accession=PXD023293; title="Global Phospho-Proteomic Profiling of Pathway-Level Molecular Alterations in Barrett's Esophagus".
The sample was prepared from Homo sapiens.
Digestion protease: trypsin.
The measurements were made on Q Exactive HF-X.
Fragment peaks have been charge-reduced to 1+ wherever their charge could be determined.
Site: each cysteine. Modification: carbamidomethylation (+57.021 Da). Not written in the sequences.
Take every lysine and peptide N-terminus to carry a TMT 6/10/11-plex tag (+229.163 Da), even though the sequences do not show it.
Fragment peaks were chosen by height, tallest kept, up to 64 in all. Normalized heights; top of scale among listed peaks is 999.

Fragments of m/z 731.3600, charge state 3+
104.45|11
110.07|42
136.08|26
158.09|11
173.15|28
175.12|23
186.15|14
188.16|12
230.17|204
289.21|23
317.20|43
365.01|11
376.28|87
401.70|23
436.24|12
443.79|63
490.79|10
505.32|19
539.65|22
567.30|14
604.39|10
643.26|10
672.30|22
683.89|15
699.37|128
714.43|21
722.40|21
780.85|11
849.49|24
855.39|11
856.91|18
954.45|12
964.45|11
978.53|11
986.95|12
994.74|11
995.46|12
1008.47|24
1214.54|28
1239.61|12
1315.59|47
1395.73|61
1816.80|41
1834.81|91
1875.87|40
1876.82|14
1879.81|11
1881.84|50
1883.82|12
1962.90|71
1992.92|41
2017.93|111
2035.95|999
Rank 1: unknown
Observed mass: 2191.058 Da